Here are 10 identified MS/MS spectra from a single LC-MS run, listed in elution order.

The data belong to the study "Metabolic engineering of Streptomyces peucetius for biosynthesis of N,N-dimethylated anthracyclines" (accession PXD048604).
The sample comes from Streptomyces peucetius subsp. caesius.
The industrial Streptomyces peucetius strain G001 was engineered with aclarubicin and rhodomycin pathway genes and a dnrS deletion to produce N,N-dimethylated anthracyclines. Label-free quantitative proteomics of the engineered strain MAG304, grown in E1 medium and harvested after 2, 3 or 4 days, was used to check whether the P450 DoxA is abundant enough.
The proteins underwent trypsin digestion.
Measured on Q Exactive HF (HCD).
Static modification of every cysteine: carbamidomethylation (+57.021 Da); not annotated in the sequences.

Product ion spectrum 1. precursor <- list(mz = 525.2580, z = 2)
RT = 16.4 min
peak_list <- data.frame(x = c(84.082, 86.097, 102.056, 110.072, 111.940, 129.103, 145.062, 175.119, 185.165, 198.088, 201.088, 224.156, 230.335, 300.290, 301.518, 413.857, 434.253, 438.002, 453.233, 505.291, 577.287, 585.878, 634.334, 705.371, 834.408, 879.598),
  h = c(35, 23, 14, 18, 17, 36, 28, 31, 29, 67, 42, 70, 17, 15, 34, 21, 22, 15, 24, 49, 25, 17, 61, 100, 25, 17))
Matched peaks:
- 434.253: y3+
- 505.291: y4+
- 634.334: y5+
- 705.371: y6+
- 834.408: y7+
- 453.233: y8++
- 145.062: b2+
- 129.103: y1-H2O+
- 198.088: b3-H2O+
- 201.088: AE internal
- 84.082: immonium K-NH3
- 102.056: immonium E
Interpretation: GSAEAEAMRK - firm, 99%
Modifications: none
Measured neutral mass: 1048.501 Da

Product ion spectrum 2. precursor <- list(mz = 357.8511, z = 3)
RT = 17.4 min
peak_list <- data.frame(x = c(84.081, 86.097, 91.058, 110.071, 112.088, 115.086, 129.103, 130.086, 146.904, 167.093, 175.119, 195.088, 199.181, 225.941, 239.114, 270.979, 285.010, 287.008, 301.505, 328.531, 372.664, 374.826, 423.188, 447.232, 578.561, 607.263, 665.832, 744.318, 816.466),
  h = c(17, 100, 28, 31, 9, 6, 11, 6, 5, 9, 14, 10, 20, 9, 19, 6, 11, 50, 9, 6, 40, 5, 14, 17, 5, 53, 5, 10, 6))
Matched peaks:
- 175.119: y1+
- 447.232: y4+
- 607.263: y5+
- 744.318: y6+
- 372.664: y6++
- 423.188: y7++
- 199.181: a2+
- 239.114: TH internal
- 86.097: immonium L/I
- 110.071: immonium H
- 112.088: immonium R-NH3
Interpretation: LLTHCNTGR - firm, 99%
Modifications: only the fixed ones
Measured neutral mass: 1070.531 Da

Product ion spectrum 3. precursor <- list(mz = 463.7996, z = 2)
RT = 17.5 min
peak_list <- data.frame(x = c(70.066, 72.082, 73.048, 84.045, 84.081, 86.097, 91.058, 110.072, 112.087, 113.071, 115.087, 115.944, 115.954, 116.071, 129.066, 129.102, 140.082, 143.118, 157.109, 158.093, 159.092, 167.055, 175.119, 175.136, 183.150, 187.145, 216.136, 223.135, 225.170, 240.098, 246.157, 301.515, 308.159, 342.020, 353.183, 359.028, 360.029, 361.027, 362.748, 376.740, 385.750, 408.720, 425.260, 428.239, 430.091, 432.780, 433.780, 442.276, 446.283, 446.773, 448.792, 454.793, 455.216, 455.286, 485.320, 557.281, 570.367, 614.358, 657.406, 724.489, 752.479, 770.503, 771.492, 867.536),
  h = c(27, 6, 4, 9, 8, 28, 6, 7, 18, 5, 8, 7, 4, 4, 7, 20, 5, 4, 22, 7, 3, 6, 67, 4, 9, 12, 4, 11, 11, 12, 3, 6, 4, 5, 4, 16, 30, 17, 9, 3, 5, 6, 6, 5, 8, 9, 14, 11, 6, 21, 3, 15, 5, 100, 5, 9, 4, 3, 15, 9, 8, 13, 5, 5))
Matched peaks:
- 175.119: y1+
- 442.276: y4+
- 570.367: y5+
- 657.406: y6+
- 770.503: y7+
- 385.750: y7++
- 485.320: b4+
- 752.479: b7+
- 376.740: b7++
- 157.109: y1-H2O+
- 158.093: y1-NH3+
- 724.489: a7+
- 454.793: p-H2O++
- 455.286: p-NH3++
- 216.136: SK internal
- 70.066: immonium P
- 84.081: immonium K-NH3
- 86.097: immonium L/I
- 112.087: immonium R-NH3
Interpretation: RISKPGLR - firm, 98%
Modifications: none
Organism: Streptomyces peucetius
Measured neutral mass: 925.585 Da

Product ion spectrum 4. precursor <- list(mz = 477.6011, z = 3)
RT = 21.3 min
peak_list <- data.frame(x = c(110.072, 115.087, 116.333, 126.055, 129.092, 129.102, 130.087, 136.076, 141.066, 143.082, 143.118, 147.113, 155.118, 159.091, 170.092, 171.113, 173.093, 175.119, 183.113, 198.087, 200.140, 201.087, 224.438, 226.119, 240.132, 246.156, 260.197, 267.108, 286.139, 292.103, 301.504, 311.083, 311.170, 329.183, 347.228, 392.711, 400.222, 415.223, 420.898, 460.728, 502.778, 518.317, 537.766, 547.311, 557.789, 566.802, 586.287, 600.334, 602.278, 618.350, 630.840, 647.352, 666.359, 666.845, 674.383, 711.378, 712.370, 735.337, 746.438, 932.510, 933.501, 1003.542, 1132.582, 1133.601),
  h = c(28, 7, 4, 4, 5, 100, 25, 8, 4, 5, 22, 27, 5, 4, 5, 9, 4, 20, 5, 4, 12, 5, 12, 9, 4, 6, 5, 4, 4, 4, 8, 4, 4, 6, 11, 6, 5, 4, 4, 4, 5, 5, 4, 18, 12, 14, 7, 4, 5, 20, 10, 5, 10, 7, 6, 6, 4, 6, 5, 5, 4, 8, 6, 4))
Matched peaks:
- 147.113: y1+
- 260.197: y2+
- 347.228: y3+
- 547.311: y5+
- 618.350: y6+
- 746.438: y7+
- 932.510: y9+
- 1003.542: y10+
- 1132.582: y11+
- 566.802: y11++
- 630.840: y12++
- 420.898: y12+++
- 666.359: y13++
- 171.113: b2+
- 129.102: y1-H2O+
- 130.087: y1-NH3+
- 600.334: y6-H2O+
- 557.789: y11-H2O++
- 143.118: a2+
- 311.170: AKE-H2O internal
- 329.183: AKE internal
- 400.222: AKEA internal
Interpretation: VAKEAADKAAESLK - firm, 99%
Modifications: none
Organism: Streptomyces peucetius
Measured neutral mass: 1429.781 Da

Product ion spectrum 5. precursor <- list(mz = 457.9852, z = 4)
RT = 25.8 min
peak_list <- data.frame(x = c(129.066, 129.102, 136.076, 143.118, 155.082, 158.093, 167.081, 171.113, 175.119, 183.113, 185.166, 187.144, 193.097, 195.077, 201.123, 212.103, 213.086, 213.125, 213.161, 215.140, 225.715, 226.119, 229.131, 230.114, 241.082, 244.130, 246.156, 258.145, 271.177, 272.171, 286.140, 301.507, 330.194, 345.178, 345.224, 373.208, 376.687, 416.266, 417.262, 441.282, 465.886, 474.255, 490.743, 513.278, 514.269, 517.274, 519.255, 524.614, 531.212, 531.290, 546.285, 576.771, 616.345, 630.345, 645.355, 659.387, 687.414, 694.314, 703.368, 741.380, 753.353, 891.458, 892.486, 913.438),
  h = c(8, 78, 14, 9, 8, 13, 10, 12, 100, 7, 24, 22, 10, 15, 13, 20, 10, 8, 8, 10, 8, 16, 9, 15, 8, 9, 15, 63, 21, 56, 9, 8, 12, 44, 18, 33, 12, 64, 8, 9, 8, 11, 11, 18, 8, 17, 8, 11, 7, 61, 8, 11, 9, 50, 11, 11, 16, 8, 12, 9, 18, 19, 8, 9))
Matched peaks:
- 175.119: y1+
- 246.156: y2+
- 345.224: y3+
- 416.266: y4+
- 531.290: y5+
- 659.387: y6+
- 330.194: y6++
- 524.614: y15+++
- 158.093: y1-NH3+
- 229.131: y2-NH3+
- 513.278: y5-H2O+
- 514.269: y5-NH3+
- 241.082: b2-NH3+
- 753.353: b7-NH3+
- 376.687: b7-H2O++
- 490.743: b9-H2O++
- 519.255: b10-H2O++
- 576.771: b11-H2O++
- 230.114: a2+
- 286.140: LDG internal
Interpretation: QEAARVDLDGDKDAVAR - good, 90%
Modifications: none
Measured neutral mass: 1827.912 Da

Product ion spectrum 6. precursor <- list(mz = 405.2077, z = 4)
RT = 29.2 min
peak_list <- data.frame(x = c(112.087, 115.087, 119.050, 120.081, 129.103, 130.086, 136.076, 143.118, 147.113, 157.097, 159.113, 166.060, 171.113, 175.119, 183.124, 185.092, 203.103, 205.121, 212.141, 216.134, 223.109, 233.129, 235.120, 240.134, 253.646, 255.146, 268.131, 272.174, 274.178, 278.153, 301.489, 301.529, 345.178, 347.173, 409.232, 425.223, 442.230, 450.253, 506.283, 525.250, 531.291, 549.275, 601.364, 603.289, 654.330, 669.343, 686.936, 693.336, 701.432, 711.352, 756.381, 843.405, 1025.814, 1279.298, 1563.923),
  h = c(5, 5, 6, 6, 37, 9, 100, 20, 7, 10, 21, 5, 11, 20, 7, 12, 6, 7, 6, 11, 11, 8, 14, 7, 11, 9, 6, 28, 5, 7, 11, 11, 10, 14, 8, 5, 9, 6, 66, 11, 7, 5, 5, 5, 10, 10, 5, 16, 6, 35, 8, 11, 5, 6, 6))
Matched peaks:
- 175.119: y1+
- 272.174: y2+
- 409.232: y3+
- 205.121: y3++
- 506.283: y4+
- 253.646: y4++
- 669.343: y5+
- 756.381: y6+
- 843.405: y7+
- 216.134: b2+
- 345.178: b3+
- 442.230: b4+
- 255.146: y2-NH3+
- 693.336: y12-NH3++
- 143.118: GL-CO internal
- 171.113: GL internal
- 235.120: PH internal
- 112.087: immonium R-NH3
- 136.076: immonium Y
Interpretation: SKEPYGLSSYPHPR - firm, 99%
Modifications: none
Organism: Streptomyces peucetius
Measured neutral mass: 1616.802 Da

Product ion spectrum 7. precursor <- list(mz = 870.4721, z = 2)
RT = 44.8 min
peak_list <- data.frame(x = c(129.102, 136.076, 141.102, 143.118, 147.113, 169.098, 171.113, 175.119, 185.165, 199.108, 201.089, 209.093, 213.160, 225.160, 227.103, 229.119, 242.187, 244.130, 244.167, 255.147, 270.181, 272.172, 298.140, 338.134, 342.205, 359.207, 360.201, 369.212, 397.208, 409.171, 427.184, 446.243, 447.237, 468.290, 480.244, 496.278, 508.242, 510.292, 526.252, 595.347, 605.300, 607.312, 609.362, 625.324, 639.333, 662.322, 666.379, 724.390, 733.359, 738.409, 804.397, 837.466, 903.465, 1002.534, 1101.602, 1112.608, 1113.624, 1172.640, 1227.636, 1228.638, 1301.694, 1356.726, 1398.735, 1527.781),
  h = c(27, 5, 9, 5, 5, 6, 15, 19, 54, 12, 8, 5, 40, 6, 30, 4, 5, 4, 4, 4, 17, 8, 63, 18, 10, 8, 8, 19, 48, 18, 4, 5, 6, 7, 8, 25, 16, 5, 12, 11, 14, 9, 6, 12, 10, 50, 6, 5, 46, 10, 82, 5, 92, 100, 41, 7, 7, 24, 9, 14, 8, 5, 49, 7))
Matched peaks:
- 175.119: y1+
- 360.201: y4+
- 605.300: y7+
- 662.322: y8+
- 733.359: y9+
- 804.397: y10+
- 903.465: y11+
- 1002.534: y12+
- 1101.602: y13+
- 1172.640: y14+
- 1301.694: y15+
- 1398.735: y16+
- 1527.781: y17+
- 213.160: b2+
- 342.205: b3+
- 639.333: b6+
- 738.409: b7+
- 837.466: b8+
- 185.165: a2+
- 143.118: AV-CO internal
- 171.113: AV internal
- 199.108: EP-CO internal
- 201.089: EA internal
- 209.093: EP-H2O internal
- 227.103: EP internal
- 229.119: VE internal
- 270.181: AVV internal
- 298.140: PEA internal
- 397.208: PEAV internal
- 427.184: EPEA internal
- 496.278: PEAVV internal
- 595.347: PEAVVV internal
Interpretation: LVEPEAVVVAAGGTSGAGR - firm, 99%
Modifications: none
Measured neutral mass: 1738.930 Da

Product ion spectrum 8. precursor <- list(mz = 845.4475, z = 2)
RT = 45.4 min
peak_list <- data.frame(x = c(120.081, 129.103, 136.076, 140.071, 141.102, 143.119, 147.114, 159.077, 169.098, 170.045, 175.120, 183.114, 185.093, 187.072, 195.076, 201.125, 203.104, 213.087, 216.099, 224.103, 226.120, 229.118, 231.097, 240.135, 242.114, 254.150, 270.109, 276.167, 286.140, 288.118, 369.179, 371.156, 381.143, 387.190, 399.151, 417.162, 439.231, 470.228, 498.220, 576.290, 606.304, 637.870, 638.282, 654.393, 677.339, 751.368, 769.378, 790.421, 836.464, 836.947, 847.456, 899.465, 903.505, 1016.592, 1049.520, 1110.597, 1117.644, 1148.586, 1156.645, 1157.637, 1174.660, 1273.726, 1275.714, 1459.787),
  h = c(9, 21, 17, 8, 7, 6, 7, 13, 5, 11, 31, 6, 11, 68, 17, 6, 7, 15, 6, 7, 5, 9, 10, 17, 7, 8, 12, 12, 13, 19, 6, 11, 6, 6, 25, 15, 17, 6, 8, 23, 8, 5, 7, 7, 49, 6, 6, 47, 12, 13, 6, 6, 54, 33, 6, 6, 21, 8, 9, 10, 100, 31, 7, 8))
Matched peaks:
- 175.120: y1+
- 276.167: y2+
- 439.231: y3+
- 576.290: y4+
- 677.339: y5+
- 790.421: y6+
- 903.505: y7+
- 1016.592: y8+
- 1117.644: y9+
- 1174.660: y10+
- 1273.726: y11+
- 1459.787: y13+
- 231.097: b2+
- 288.118: b3+
- 417.162: b4+
- 1156.645: y10-H2O+
- 1157.637: y10-NH3+
- 213.087: b2-H2O+
- 270.109: b3-H2O+
- 399.151: b4-H2O+
- 498.220: b5-H2O+
- 769.378: b8-H2O+
- 203.104: a2+
- 159.077: TG internal
- 187.072: GE internal
- 201.125: EV-CO internal
- 229.118: EV internal
- 286.140: GEV internal
- 387.190: TGEV internal
- 136.076: immonium Y
Interpretation: ETGEVGTLLITHYTR - firm, 99%
Modifications: none
Measured neutral mass: 1688.880 Da

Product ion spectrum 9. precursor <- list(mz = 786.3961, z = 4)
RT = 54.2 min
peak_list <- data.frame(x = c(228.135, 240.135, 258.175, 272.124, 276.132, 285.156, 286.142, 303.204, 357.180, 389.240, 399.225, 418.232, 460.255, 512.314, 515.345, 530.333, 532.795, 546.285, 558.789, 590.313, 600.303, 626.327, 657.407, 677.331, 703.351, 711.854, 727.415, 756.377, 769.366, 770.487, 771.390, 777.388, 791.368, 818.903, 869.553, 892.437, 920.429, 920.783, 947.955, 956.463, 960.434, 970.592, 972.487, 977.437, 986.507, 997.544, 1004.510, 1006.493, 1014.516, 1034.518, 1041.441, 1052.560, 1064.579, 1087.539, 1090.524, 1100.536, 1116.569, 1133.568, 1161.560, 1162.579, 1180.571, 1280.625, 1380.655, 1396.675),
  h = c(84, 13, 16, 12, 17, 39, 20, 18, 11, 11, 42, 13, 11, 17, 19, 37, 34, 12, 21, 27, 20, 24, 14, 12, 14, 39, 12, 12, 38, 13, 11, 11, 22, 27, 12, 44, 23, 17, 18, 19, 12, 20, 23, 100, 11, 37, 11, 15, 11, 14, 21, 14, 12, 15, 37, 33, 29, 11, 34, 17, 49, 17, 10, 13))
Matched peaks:
- 515.345: y4+
- 258.175: y4++
- 1064.579: y9+
- 532.795: y9++
- 590.313: y10++
- 711.854: y12++
- 769.366: y13++
- 818.903: y14++
- 892.437: y15++
- 956.463: y16++
- 1087.539: y18++
- 1180.571: y20++
- 972.487: y26+++
- 228.135: b2+
- 285.156: b3+
- 1162.579: y10-NH3+
- 703.351: y12-NH3++
- 947.955: y16-NH3++
- 272.124: AEA internal
- 357.180: GVAE internal
Interpretation: NIGVAEAKGEYVQFVDQDDYLASDALRR - good, 90%
Modifications: none
Measured neutral mass: 3141.555 Da

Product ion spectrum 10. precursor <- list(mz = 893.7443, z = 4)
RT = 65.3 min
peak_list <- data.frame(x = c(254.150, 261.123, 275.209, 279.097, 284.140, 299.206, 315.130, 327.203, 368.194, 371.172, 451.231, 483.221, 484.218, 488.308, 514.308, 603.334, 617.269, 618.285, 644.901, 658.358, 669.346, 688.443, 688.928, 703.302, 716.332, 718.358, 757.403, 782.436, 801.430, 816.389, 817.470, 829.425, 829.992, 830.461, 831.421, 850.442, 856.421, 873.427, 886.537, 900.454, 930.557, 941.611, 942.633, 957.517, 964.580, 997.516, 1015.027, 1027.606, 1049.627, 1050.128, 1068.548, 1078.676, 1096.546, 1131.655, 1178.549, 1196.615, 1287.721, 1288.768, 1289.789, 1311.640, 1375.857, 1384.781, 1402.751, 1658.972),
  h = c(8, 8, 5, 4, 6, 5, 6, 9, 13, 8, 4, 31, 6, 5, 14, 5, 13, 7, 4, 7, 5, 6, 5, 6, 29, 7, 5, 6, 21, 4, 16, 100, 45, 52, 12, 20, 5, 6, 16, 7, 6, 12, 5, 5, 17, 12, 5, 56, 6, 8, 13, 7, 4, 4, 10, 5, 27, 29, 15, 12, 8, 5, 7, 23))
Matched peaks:
- 275.209: y2+
- 941.611: y10+
- 1078.676: y11+
- 644.901: y13++
- 1375.857: y14+
- 1658.972: y16+
- 829.992: y16++
- 886.537: y17++
- 964.580: y19++
- 1049.627: y21++
- 617.269: b5+
- 716.332: b6+
- 829.425: b7+
- 997.516: b9+
- 1068.548: b10+
- 1196.615: b11+
- 1311.640: b12+
- 801.430: a7+
- 315.130: AQD internal
- 327.203: GLGV internal
- 368.194: PAAQ internal
- 371.172: PWS internal
- 483.221: PAAQD internal
- 1050.128: y21++ 13C
Interpretation: RAEMEVIPAAQDYGLGVIPWSPLHGGLLGGVIKK - good, 90%
Modifications: none
Organism: Streptomyces peucetius
Measured neutral mass: 3570.948 Da
Probable second peptide in the scan: NTPGVTGFVGNAYDPYPLTLDEIVK (3+), giving y4+ 488.308, y5+ 603.334, y7+ 817.470, y8+ 930.557, y9+ 1027.606, y11+ 1287.721, y12+ 1402.751